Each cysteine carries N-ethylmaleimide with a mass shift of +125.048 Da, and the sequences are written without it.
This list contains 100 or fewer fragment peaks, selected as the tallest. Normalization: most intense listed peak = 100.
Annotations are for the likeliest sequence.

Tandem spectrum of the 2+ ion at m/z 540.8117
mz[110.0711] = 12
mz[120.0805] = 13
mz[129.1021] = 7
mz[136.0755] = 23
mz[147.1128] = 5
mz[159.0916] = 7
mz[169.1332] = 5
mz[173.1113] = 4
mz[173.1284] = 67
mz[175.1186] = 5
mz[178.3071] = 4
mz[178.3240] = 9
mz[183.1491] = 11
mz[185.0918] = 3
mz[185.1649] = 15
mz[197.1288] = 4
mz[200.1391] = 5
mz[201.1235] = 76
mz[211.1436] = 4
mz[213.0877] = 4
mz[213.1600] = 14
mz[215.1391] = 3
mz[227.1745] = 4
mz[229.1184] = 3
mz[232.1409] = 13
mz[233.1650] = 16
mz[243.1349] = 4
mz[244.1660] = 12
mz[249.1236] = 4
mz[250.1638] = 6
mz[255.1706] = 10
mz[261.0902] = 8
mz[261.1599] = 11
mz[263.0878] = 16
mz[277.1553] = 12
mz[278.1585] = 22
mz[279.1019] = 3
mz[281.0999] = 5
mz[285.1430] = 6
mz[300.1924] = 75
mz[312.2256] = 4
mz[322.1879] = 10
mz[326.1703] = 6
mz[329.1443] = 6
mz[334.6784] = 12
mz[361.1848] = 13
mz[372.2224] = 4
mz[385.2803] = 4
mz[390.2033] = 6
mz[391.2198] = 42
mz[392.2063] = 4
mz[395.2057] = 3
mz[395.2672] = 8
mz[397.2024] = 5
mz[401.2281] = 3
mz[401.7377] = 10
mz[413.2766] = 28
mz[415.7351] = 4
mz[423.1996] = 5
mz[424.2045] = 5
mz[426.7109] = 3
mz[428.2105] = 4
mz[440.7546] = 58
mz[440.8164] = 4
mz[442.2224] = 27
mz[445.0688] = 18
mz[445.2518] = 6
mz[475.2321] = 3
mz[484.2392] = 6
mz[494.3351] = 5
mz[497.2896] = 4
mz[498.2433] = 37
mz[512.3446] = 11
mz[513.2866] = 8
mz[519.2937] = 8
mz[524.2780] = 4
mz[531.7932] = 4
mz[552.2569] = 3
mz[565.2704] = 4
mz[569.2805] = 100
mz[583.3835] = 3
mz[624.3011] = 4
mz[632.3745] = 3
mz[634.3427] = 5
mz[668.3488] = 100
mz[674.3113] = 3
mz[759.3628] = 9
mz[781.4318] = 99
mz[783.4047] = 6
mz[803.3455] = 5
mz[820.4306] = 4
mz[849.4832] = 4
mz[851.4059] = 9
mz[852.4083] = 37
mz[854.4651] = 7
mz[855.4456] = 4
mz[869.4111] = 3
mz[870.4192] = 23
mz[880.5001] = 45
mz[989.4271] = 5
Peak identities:
175.1186  y1+ +R
232.1409  y2+ +G
361.1848  y3+ +E
498.2433  y4+ +H
569.2805  y5+ +A
285.1430  y5++
668.3488  y6+ +V
334.6784  y6++
781.4318  y7+ +L
391.2198  y7++
880.5001  y8+ +V
440.7546  y8++
201.1235  b2+ +SL
300.1924  b3+ +V
413.2766  b4+ +L
512.3446  b5+ +V
583.3835  b6+ +A
849.4832  b8+ +HE
552.2569  y5-NH3+
395.2672  b4-H2O+
494.3351  b5-H2O+
173.1284  a2+
385.2803  a4+
185.1649  internal LV-CO
213.1600  internal LV
110.0711  imm(H)
Best match: SLVLVAHEGR, near certain
PTMs: none | Molecular formula: C47H81N15O14 | Monoisotopic mass: 1079.6087 Da | Share of listed intensity explained: 61% | Backbone bonds with an ion: 8 of 9 | Residues whose order the peaks leave open: S1-L2

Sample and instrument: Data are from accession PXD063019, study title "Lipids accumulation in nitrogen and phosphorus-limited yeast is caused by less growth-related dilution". Organisms in this study: Yarrowia lipolytica and Rhodotorula toruloides. Sample conditions: strain: IFO0880; material: cells; method: label-free data-dependent acquisition, Orbitrap Fusion Lumos. The proteins were cleaved with trypsin. For these spectra the fragmentation method was HCD.